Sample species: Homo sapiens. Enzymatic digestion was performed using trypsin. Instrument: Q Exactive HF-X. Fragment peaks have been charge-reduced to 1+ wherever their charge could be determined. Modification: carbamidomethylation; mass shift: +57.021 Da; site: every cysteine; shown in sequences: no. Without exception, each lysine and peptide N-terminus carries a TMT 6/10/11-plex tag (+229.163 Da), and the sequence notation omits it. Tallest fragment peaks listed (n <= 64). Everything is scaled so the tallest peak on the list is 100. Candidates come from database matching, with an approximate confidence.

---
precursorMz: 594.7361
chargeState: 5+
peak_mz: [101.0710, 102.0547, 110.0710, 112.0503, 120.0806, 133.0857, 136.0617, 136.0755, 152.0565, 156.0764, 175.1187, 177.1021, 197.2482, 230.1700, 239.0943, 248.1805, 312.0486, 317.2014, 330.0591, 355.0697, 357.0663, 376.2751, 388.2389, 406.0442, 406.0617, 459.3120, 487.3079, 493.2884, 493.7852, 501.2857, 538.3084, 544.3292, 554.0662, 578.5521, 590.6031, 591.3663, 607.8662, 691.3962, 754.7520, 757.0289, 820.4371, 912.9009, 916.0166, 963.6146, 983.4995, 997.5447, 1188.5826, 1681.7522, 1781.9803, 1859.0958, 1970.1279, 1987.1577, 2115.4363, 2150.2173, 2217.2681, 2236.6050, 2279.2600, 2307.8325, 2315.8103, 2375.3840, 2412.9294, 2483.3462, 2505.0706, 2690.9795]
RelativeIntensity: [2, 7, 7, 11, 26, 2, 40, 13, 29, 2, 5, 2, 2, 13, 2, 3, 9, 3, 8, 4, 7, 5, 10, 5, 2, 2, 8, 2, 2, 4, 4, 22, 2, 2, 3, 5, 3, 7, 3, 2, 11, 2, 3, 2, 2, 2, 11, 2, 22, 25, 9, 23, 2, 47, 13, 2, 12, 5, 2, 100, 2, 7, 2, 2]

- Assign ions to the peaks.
  * 376.2751 = y1
* 591.3663 = y3
* 607.8662 = y6^2
* 1859.0958 = y10
* 1987.1577 = y11
* 2150.2173 = y12
* 2279.2600 = y13
* 2483.3462 = y15
* 317.2014 = b1
* 388.2389 = b2
* 487.3079 = b3
* 544.3292 = b4
* 691.3962 = b5
* 820.4371 = b6
* 983.4995 = b7
* 1970.1279 = y11-NH3
* 459.3120 = a3
* 101.0710 = imm. Q
* 102.0547 = imm. E
* 110.0710 = imm. H
* 120.0806 = imm. F
* 136.0755 = imm. Y
* 230.1700 = intact tag

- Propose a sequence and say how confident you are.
  - SAVGFEYQGKTEKHESQK - firm

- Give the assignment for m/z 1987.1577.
  The ion y11 accounts for m/z 1987.1577: the last 11 residues (QGKTEKHESQK), charge 1+.

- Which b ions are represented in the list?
  b1, b2, b3, b4, b5, b6 and b7.

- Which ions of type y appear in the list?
  y1, y3, y6, y10, y11, y12, y13 and y15.

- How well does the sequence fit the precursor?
  Compared with the calculated m/z (594.7359), the error amounts to +0.4 ppm.